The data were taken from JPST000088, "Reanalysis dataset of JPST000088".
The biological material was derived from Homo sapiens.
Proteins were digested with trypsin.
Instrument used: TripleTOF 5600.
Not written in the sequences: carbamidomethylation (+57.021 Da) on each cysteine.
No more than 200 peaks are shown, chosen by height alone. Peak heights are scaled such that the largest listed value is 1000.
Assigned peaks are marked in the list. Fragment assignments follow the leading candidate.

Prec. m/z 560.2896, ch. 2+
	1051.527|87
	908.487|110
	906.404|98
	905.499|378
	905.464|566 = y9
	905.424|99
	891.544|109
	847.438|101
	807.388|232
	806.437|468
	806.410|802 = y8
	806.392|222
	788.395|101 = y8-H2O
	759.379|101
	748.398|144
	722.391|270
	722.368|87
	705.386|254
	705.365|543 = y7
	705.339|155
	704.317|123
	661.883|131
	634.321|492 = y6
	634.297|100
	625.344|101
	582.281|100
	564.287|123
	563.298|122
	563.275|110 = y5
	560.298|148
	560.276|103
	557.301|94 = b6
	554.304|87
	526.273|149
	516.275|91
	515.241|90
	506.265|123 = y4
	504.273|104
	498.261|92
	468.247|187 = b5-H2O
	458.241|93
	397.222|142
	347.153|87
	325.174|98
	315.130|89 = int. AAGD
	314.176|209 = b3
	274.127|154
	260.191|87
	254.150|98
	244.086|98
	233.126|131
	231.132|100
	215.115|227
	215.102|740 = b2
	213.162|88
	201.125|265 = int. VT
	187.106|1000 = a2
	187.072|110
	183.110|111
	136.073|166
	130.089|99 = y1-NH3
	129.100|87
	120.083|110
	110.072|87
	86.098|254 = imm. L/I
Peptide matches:
- DVVTAAGDMLK, probability 0.99
Modifications: none | Chemical formula: C47H82N12O17S | Theoretical neutral mass: 1118.5642 Da | Cleavages seen: 6 of 10 | Organism: Homo sapiens | Neutral mass: 1118.565 Da